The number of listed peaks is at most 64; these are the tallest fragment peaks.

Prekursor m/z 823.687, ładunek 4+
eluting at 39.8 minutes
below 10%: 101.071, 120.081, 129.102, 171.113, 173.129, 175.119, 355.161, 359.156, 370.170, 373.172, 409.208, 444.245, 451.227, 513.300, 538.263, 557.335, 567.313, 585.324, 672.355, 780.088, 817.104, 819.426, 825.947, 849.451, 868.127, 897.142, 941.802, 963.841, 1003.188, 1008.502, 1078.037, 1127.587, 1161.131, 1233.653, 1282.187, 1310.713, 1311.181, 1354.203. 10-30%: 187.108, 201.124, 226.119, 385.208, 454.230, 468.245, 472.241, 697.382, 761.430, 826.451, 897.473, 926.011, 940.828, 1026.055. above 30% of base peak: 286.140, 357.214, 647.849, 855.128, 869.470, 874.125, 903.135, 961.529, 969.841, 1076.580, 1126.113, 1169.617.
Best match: LGDVSLSGPQSVTEALSEKVPGDRITAVFYR - 0.99
Formula: C145H235N39O48
Calculated mass: 3290.7147 Da
Explained intensity: 77%
Residues whose order the peaks leave open: L1-G2, V12-T13, P21-D23, R24-Y30
What each peak is:
- 101.071: imm Q
- 120.081: imm F
- 171.113: b2
- 173.129: internal SL-CO
- 175.119: y1
- 187.108: internal VS
- 201.124: internal SL
- 226.119: internal PQ
- 286.140: b3
- 357.214: a4
- 359.156: internal GDVS
- 370.170: internal SGPQ
- 385.208: b4
- 444.245: a5
- 454.230: b5-H2O
- 472.241: b5
- 513.300: y8++
- 567.313: b6-H2O
- 585.324: b6
- 647.849: y11++
- 672.355: b7
- 697.382: y12++
- 761.430: y13++
- 780.088: y21+++
- 819.426: parent-NH3++++
- 825.947: y14++
- 826.451: y14++ 13C
- 855.128: y23+++
- 869.470: y15++
- 874.125: y24+++
- 903.135: y25+++
- 926.011: y16++
- 940.828: y26+++
- 961.529: y17++
- 969.841: y27+++
- 1026.055: y18++
- 1126.113: y20++
- 1169.617: y21++
- 1233.653: y22++
- 1282.187: y23++
- 1354.203: y25++

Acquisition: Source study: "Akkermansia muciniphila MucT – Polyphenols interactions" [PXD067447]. Sampled organism(s): Akkermansia muciniphila ATCC BAA-835. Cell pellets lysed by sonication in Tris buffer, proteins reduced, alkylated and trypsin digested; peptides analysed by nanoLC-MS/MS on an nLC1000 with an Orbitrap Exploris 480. Sample details: strain: MucT (ATCC BAA-835); material: cells; medium: basal medium; treatment: vehicle control; time: 12 h. The enzyme used for digestion was trypsin. Which instrument and fragmentation? Orbitrap Exploris 480 and HCD.